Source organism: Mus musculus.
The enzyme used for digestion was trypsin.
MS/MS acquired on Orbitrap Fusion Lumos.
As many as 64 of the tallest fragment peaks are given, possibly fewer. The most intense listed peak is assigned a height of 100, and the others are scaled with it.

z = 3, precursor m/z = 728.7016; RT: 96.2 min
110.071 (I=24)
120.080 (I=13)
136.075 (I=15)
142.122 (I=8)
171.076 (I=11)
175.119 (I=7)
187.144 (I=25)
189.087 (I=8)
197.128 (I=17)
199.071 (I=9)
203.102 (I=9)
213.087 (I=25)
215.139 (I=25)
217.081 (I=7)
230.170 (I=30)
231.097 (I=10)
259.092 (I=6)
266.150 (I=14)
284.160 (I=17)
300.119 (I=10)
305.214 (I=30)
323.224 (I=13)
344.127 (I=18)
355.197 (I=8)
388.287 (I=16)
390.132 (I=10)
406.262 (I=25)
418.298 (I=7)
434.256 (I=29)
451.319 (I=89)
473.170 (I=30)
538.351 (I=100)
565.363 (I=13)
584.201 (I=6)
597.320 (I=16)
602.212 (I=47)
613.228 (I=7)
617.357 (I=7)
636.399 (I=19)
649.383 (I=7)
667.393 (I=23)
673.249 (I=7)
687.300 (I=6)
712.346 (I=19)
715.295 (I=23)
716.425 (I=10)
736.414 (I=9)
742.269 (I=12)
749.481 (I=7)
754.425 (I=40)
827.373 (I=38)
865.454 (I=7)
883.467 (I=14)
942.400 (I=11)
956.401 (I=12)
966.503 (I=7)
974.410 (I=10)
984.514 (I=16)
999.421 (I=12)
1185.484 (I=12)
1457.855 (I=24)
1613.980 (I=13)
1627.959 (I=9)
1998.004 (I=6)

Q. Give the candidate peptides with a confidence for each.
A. ITSAPDMEEILTESESK[TMTpro]
Match probability: 0.99

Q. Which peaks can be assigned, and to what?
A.
mz,ion
171.076,TS-18 internal
187.144,a2
189.087,TS internal
197.128,b2-18
199.071,ES-18 internal
203.102,TE-28 internal
213.087,PD internal
215.139,b2
217.081,ES internal
231.097,TE internal
259.092,EE internal
284.160,b3-18
305.214,whole tag
344.127,PDM internal
355.197,b4-18
390.132,MEE internal
451.319,y1
473.170,PDME internal
538.351,y2
602.212,PDMEE internal
649.383,y3-18
667.393,y3
715.295,PDMEEI internal
736.414,y4-18
754.425,y4
865.454,y5-18
883.467,y5
956.401,b9-18
966.503,y6-18
974.410,b9
984.514,y6